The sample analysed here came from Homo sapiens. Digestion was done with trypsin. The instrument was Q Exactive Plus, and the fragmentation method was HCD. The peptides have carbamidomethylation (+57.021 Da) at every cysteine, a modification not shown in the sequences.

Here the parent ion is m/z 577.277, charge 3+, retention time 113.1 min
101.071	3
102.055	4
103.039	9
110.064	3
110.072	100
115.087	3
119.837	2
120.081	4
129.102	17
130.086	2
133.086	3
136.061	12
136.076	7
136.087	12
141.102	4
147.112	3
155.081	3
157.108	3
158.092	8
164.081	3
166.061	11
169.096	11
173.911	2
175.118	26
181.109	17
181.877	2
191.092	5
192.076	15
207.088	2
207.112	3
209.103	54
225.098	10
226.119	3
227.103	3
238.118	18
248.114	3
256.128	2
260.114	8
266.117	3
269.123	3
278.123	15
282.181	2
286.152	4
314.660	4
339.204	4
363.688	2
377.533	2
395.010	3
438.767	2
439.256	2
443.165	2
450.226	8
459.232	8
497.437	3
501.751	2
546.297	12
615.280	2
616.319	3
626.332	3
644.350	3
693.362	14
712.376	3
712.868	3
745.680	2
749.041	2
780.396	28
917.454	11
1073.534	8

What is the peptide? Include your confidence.
AHS(ph)PALGVHSFSGVQR
Assignment confidence: 0.99
Not ruled out: none close

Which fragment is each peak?
101.071 immonium Q; 110.072 immonium H; 120.081 immonium F; 141.102 internal-PA-CO; 157.108 y1-H2O; 158.092 y1-NH3; 169.096 internal-PA; 175.118 y1; 181.109 a2; 191.092 b2-H2O; 207.088 internal-HS-H2O; 209.103 b2; 225.098 internal-HS; 278.123 b3-H3PO4; 282.181 internal-PAL; 286.152 y2-NH3; 339.204 internal-PALG; 450.226 y8-H2O++; 459.232 y8++; 546.297 y5; 616.319 b7-H3PO4; 693.362 y6; 712.376 y14-H3PO4++; 780.396 y7; 917.454 y8; 1073.534 y10

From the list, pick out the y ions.
y1, y5, y6, y7, y8 and y10.

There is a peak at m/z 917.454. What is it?
The signal at m/z 917.454 corresponds to y8, namely the last 8 residues (HSFSGVQR), charge 1+.

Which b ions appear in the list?
b2.